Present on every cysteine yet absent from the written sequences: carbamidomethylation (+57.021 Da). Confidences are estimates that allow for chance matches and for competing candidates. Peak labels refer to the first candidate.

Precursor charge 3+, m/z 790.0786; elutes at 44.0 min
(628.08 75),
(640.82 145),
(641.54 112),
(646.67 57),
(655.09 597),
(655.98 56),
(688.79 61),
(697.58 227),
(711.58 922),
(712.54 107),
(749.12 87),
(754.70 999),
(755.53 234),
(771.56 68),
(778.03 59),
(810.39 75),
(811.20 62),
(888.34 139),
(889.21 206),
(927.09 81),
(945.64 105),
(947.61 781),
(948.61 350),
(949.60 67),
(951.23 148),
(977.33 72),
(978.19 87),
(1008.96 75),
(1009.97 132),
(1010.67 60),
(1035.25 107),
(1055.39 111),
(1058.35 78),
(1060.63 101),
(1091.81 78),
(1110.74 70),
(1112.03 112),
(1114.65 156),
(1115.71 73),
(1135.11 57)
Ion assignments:
ion	m/z
y8	947.61
y9	1060.63
y11++	628.08
y16++	951.23
y18++	1058.35
b10	1114.65
b12++	655.09
b13++	711.58
b19++	1055.39
b20++	1112.03
b18-H2O++	1010.67
y8 isotope	948.61
b10 isotope	1115.71
ID: GPVVDVRFEDGHLPEIYNAIK (0.80)
Neutral mass: 2367.214 Da

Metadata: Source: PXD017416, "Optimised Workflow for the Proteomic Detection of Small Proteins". The sample was prepared from Bacillus subtilis subsp. subtilis str. 168. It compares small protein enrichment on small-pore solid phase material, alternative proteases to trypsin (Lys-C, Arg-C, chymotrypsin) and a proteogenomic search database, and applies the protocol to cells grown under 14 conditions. Experimental condition: strain: 168 trp+; material: cells (intracellular proteins); extract: Lys-C digest; method: LTQ Orbitrap Elite, CID. Enzyme used for proteolysis: trypsin. Fragmentation type: CID. The fragment scans are low resolution (about ±0.5 m/z).